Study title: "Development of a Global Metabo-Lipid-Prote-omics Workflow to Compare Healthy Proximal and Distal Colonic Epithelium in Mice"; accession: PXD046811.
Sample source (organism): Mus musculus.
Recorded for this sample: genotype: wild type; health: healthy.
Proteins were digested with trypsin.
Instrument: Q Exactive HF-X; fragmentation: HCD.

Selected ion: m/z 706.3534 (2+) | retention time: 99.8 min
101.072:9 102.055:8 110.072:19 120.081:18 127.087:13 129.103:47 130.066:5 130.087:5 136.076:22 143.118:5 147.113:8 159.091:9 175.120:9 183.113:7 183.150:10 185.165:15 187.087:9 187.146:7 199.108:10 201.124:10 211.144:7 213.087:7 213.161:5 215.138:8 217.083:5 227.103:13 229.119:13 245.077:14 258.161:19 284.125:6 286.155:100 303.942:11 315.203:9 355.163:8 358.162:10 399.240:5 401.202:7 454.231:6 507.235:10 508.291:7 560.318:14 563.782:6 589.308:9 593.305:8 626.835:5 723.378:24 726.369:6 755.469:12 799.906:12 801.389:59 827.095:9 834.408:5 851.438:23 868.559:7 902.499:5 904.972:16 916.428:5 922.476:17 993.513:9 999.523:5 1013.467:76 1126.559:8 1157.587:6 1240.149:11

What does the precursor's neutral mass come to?
M = (m/z − 1.00728) × 2 = 1410.692 Da.

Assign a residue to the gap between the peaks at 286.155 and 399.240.
The difference is 113.085, which corresponds to leucine or isoleucine (L/I), residue mass 113.084.

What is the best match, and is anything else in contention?
VWIPDPDEVWR 0.99

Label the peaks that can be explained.
Imm-E (102.055), Imm-W (159.091), y1 (175.120), a2 (258.161), b2 (286.155), b3 (399.240), y6++ (401.202), y8++ (507.235), y9++ (563.782), y4 (589.308), b5-H2O (593.305), y6 (801.389), y7 (916.428), y8 (1013.467), y9 (1126.559)

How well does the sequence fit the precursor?
Against the calculated m/z of 706.3539, the error is -0.7 ppm.

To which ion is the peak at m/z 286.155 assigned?
The annotation at m/z 286.155 is b2, which stands for the first 2 residues (VW), charge 1+.

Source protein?
Unconventional myosin-Vb (Myo5b, P21271), residues 13 to 23.